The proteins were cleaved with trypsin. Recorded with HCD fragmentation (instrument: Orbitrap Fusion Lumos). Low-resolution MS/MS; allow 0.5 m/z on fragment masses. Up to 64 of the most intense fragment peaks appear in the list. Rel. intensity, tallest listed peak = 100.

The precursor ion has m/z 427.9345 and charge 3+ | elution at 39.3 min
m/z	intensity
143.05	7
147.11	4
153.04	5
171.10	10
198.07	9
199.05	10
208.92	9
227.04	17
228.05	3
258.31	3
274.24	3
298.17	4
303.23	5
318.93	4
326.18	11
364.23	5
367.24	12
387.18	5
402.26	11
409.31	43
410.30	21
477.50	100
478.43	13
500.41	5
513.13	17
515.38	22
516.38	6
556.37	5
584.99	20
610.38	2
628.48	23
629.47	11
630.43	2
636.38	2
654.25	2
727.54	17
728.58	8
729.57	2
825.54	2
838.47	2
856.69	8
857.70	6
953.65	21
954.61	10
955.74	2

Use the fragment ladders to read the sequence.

From precursor m/z 427.9345 and charge 3+, the neutral mass comes to 1280.782 Da.

y series from the C-terminal end, starting value H2O + H+ (19.018):
y1 147.11: +128.09 = K/Q
y2 303.23: +156.12 = R
y3 402.26: +99.03 = V
y4 515.38: +113.12 = L/I
y5 628.48: +113.10 = L/I
y6 727.54: +99.06 = V
y7 856.69: +129.15 = E
y8 953.65: +96.96 = P
Step from the final y ion to the whole peptide (MH+): 328.14 = a gap, not read here

Starting from a proton (1.007), the b series reads from the N-terminus:
b2 171.10: +170.09 = a gap, perhaps A + V, or G + L/I
b 654.25: +483.15 = a gap, not read here

From b 171.10, y 953.65 and the neutral mass: 158.05 = a gap, perhaps A + S, or G + T

These singly charged ions give only part of the sequence: {170.09}{158.05}PEVLLVR(K/Q). Any L could be I.

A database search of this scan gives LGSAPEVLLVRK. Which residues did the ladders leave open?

- LG: calculated 170.106, observed 170.09
- SA: calculated 158.069, observed 158.05
Total: 1280.782 Da calculated, 1280.782 Da from the precursor.

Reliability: very strong, 99%
Labelled peaks: 143.05 a2, 147.11 y1, 153.04 b2-H2O, 171.10 b2, 303.23 y2, 364.23 y6++, 402.26 y3, 477.50 y8++, 513.13 y9++, 515.38 y4, 516.38 y4 isotope, 556.37 y10++, 584.99 y11++, 628.48 y5, 629.47 y5 isotope, 636.38 b7-H2O, 654.25 b7, 727.54 y6, 728.58 y6 isotope, 856.69 y7, 953.65 y8, 954.61 y8 isotope